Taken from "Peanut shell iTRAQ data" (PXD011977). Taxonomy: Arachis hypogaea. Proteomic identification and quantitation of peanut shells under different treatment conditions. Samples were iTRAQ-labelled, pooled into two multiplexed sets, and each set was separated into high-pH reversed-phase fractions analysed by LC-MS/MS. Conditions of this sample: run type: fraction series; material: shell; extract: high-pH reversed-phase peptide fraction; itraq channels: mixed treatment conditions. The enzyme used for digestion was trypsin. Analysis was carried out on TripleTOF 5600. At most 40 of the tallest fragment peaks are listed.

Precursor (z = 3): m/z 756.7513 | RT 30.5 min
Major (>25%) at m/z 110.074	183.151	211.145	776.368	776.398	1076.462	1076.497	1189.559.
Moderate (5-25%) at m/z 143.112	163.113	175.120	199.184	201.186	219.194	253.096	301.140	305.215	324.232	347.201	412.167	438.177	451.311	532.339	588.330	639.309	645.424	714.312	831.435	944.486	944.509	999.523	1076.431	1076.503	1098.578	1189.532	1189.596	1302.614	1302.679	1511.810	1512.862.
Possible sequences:
* [+304.2054]-HTNVENVLILAGDHLYR [0.90]
Intensity explained: 14%
Bonds covered: 4 of 16
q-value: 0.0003
Order taken from the database: H1-N6, V7-I9, L10-D13, H14-Y16
Fragment assignments:
* 110.074 = imm(H)
* 175.120 = y(1)
* 305.215 = whole tag
* 588.330 = y(4)
* 944.509 = y(8)
* 999.523 = b(6)